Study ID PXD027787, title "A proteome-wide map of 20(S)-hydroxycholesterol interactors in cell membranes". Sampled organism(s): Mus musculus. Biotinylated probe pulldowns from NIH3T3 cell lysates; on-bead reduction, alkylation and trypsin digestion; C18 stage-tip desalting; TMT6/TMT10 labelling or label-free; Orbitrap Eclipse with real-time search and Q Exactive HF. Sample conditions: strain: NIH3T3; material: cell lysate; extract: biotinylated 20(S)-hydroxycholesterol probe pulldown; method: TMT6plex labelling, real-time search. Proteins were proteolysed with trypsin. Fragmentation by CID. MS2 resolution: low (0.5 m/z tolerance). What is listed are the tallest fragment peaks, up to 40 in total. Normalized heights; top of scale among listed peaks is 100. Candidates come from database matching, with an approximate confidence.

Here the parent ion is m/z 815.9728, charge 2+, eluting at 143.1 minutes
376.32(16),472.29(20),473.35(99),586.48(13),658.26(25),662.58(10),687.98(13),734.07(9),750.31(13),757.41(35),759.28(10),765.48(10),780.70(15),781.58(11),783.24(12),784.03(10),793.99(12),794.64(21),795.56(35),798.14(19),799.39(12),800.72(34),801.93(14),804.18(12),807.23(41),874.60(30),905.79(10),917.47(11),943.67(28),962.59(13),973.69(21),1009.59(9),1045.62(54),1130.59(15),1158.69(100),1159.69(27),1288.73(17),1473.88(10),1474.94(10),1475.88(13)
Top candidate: (+229.16)-LEWVC(+57.02)QIPK(+229.16)
Match confidence: 0.99
PTMs: a TMT 6/10/11-plex tag on the N-terminus, carbamidomethylation on C5 and a TMT 6/10/11-plex tag on K9
Formula: C70[13C]8H125N15[15N]2O18S
Theoretical neutral mass: 1629.9318 Da
Error: -0.5 ppm
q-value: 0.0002
Protein: Lymphocyte antigen 75 (Ly75, Q60767)
Residues: 786-794
Measured neutral mass: 1629.931 Da
Matched peaks: 376.32 is y1; 472.29 is b2; 473.35 is y2; 586.48 is y3; 757.41 is b4; 807.23 is precursor-H2O^2+; 874.60 is y5; 917.47 is b5; 973.69 is y6; 1045.62 is b6; 1158.69 is b7; 1159.69 is y7; 1288.73 is y8